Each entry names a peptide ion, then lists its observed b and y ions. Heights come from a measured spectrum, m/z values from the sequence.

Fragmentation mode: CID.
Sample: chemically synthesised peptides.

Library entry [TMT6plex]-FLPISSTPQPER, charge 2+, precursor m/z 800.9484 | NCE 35
	377.24 / 500 "b1"
	401.21 / 30 "y3"
	490.32 / 549 "b2"
	587.38 / 20 "b3"
	612.83 / 20 "y11++"
	626.33 / 100 "y5"
	700.46 / 80 "b4"
	727.37 / 40 "y6"
	787.49 / 50 "b5"
	814.41 / 50 "y7"
	874.52 / 30 "b6"
	901.44 / 100 "y8"
	975.57 / 100 "b7"
	1014.52 / 30 "y9"
	1111.57 / 999 "y10"
	1200.68 / 100 "b9"
	1224.66 / 200 "y11"
	1426.78 / 70 "b11"

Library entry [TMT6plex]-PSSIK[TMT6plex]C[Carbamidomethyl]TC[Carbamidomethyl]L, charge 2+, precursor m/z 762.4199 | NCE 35
	292.13 / 30 "y2"
	327.22 / 10 "b1"
	393.18 / 10 "y3"
	414.26 / 160 "b2"
	455.74 / 10 "y5++"
	486.32 / 380 "b5++"
	501.29 / 280 "b3"
	512.28 / 10 "y6++"
	553.21 / 60 "y4"
	566.33 / 370 "b6++"
	599.31 / 40 "y8++"
	614.37 / 210 "b4"
	616.86 / 619 "b7++"
	696.87 / 999 "b8++"
	910.47 / 450 "y5"
	971.63 / 130 "b5"
	1023.55 / 190 "y6"
	1110.58 / 230 "y7"
	1131.66 / 30 "b6"
	1197.62 / 130 "y8"
	1232.71 / 30 "b7"

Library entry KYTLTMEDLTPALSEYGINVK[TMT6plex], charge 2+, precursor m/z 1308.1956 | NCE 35
	376.28 / 50 "y1"
	393.21 / 40 "b3"
	475.34 / 60 "y2"
	589.39 / 200 "y3"
	607.34 / 150 "b5"
	702.47 / 40 "y4"
	710.41 / 20 "y11++"
	738.39 / 160 "b6"
	739.38 / 70 "b13++"
	759.49 / 130 "y5"
	760.93 / 50 "y12++"
	867.43 / 220 "b7"
	922.56 / 180 "y6"
	928.95 / 10 "b16++"
	957.46 / 10 "b17++"
	982.46 / 879 "b8"
	1005.03 / 10 "y16++"
	1014.01 / 10 "b18++"
	1051.60 / 100 "y7"
	1071.03 / 10 "b19++"
	1095.54 / 410 "b9"
	1112.09 / 10 "y18++"
	1120.56 / 60 "b20++"
	1138.63 / 260 "y8"
	1162.62 / 20 "y19++"
	1196.59 / 769 "b10"
	1244.15 / 20 "y20++"
	1251.71 / 140 "y9"
	1293.64 / 10 "b11"
	1322.75 / 40 "y10"
	1364.68 / 80 "b12"
	1419.80 / 999 "y11"
	1477.76 / 120 "b13"
	1520.85 / 230 "y12"
	1564.79 / 20 "b14"
	1633.94 / 250 "y13"
	1693.84 / 40 "b15"
	1748.96 / 90 "y14"
	1856.90 / 30 "b16"
	1878.01 / 50 "y15"
	1913.92 / 20 "b17"

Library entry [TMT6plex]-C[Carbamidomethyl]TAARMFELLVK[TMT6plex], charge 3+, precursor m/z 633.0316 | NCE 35
	376.28 / 874 "y1"
	395.22 / 125 "b5++"
	475.34 / 624 "y2"
	489.32 / 250 "y6++"
	534.27 / 125 "b7++"
	554.84 / 125 "y7++"
	562.29 / 375 "b3"
	588.43 / 874 "y3"
	598.79 / 999 "b8++"
	655.33 / 375 "b9++"
	701.51 / 375 "y4"
	703.92 / 125 "y10++"
	711.88 / 375 "b10++"
	754.45 / 250 "y11++"
	761.41 / 375 "b11++"
	1108.66 / 375 "y7"

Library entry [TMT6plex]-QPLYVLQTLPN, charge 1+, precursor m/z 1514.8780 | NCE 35
	568.37 / 43 "b3"
	731.43 / 128 "b4"
	830.50 / 243 "b5"
	943.58 / 228 "b6"
	1071.64 / 342 "b7"
	1157.66 / 29 "y10"
	1172.69 / 485 "b8"
	1285.77 / 999 "b9"
	1382.82 / 43 "b10"

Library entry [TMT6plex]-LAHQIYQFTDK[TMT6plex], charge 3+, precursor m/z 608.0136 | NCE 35
	276.18 / 40 "b3++"
	340.21 / 599 "b4++"
	343.25 / 10 "b1"
	376.28 / 170 "y1"
	396.75 / 549 "b5++"
	414.29 / 60 "b2"
	434.24 / 20 "y5++"
	478.28 / 410 "b6++"
	491.30 / 210 "y2"
	515.77 / 50 "y6++"
	542.31 / 999 "b7++"
	551.35 / 200 "b3"
	572.32 / 10 "y7++"
	592.35 / 460 "y3"
	615.85 / 100 "b8++"
	636.35 / 10 "y8++"
	666.37 / 70 "b9++"
	679.41 / 80 "b4"
	723.88 / 140 "b10++"
	739.42 / 470 "y4"
	740.39 / 160 "y10++"
	792.49 / 160 "b5"
	867.48 / 160 "y5"
	955.56 / 60 "b6"
	1030.54 / 150 "y6"
	1083.61 / 10 "b7"
	1143.62 / 20 "y7"

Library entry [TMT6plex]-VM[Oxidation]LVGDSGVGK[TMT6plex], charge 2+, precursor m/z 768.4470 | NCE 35
	329.24 / 166 "b1"
	433.30 / 166 "y2"
	589.36 / 166 "b3"
	676.42 / 999 "y5"
	688.43 / 166 "b4"
	848.47 / 333 "y7"
	860.47 / 416 "b6"
	947.54 / 166 "y8"

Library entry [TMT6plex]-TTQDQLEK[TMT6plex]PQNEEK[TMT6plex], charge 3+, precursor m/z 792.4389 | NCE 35
	331.22 / 60 "b1"
	374.71 / 20 "y4++"
	376.28 / 290 "y1"
	432.27 / 90 "b2"
	487.26 / 80 "y6++"
	505.32 / 130 "y2"
	560.32 / 90 "b3"
	634.36 / 120 "y3"
	665.89 / 430 "y7++"
	675.35 / 809 "b4"
	701.90 / 999 "b8++"
	730.41 / 90 "y8++"
	748.40 / 190 "y4"
	750.43 / 100 "b9++"
	803.41 / 70 "b5"
	814.46 / 100 "b10++"
	850.98 / 460 "y10++"
	871.48 / 120 "b11++"
	876.46 / 40 "y5"
	908.50 / 180 "y11++"
	916.49 / 80 "b6"
	936.00 / 60 "b12++"
	972.53 / 50 "y12++"
	973.52 / 609 "y6"
	1000.52 / 140 "b13++"
	1023.05 / 80 "y13++"
	1045.54 / 270 "b7"
	1402.79 / 40 "b8"
	1459.82 / 20 "y8"
	1870.99 / 10 "b12"

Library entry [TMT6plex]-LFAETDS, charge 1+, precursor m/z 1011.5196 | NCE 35
	343.25 / 110 "b1"
	490.32 / 210 "b2"
	561.36 / 190 "b3"
	690.40 / 450 "b4"
	791.45 / 180 "b5"
	906.48 / 999 "b6"

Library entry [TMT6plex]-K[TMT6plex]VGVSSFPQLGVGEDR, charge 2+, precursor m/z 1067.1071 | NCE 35
	419.19 / 49 "y3"
	476.21 / 146 "y4"
	559.29 / 195 "y10++"
	575.28 / 49 "y5"
	587.43 / 804 "b1"
	602.80 / 97 "y11++"
	630.89 / 49 "b8++"
	632.30 / 292 "y6"
	686.50 / 317 "b2"
	694.92 / 244 "b9++"
	724.36 / 97 "y14++"
	743.52 / 244 "b3"
	745.38 / 219 "y7"
	751.46 / 146 "b10++"
	773.90 / 49 "y15++"
	779.97 / 219 "b11++"
	842.59 / 341 "b4"
	858.02 / 73 "b13++"
	873.44 / 73 "y8"
	922.54 / 317 "b14++"
	929.62 / 341 "b5"
	970.50 / 999 "y9"
	980.05 / 585 "b15++"
	1016.65 / 779 "b6"
	1117.56 / 317 "y10"
	1163.72 / 707 "b7"
	1204.60 / 195 "y11"
	1260.77 / 122 "b8"
	1291.63 / 487 "y12"
	1388.83 / 317 "b9"
	1390.70 / 195 "y13"
	1447.72 / 731 "y14"
	1501.91 / 341 "b10"
	1546.79 / 877 "y15"
	1558.94 / 146 "b11"
	1658.00 / 244 "b12"
	1715.03 / 73 "b13"
	1844.07 / 171 "b14"
	1959.10 / 828 "b15"